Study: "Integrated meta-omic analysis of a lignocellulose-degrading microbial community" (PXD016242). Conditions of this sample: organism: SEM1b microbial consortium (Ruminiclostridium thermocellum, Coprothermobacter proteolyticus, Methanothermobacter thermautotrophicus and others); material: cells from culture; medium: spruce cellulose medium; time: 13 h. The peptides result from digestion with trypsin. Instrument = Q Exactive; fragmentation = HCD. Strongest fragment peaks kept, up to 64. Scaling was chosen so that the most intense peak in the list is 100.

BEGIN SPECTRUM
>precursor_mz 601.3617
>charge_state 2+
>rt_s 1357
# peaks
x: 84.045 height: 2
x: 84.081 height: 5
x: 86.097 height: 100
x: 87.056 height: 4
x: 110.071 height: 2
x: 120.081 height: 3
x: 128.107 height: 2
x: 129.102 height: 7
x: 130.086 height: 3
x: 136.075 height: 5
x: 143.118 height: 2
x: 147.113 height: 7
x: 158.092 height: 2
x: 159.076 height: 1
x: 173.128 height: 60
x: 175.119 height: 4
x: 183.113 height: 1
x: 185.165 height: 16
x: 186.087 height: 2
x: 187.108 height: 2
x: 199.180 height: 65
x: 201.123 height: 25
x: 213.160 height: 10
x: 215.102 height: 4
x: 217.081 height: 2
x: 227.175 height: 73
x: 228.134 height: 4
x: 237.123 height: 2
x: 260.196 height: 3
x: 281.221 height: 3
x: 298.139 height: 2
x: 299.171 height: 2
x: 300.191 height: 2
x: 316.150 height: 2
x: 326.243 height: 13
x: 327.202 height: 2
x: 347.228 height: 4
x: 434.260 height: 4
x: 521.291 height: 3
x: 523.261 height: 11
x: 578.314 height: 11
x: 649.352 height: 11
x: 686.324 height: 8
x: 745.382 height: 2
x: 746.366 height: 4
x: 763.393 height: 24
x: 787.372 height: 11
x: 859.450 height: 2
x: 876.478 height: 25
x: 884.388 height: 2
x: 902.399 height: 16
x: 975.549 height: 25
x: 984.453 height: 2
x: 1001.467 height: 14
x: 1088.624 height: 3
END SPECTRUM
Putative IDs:
1. ILVLNAGSSSLK (99%)
PTMs: none
Precursor mass error: +0.9 ppm
Share of listed intensity explained: 83%
Bonds covered: 11 of 11
From protein: Acetate kinase (ackA, B5Y7W0)
Protein's organism: Coprothermobacter proteolyticus
Explained peaks: 84.081 is imm(K-NH3) | 86.097 is imm(L/I) | 87.056 is imm(N) | 129.102 is y1-H2O+ | 130.086 is y1-NH3+ | 147.113 is y1+ | 158.092 is int. NA-CO | 173.128 is int. SL-CO | 183.113 is int. SL-H2O | 185.165 is int. LV-CO | 186.087 is int. NA | 199.180 is a2+ | 201.123 is int. SL | 213.160 is int. LV | 227.175 is b2+ | 228.134 is int. LN | 260.196 is y2+ | 299.171 is int. LNA | 326.243 is b3+ | 327.202 is int. VLN | 347.228 is y3+ | 434.260 is y4+ | 521.291 is y5+ | 578.314 is y6+ | 649.352 is y7+ | 745.382 is y8-H2O+ | 746.366 is y8-NH3+ | 763.393 is y8+ | 859.450 is y9-NH3+ | 876.478 is y9+ | 975.549 is y10+ | 1088.624 is y11+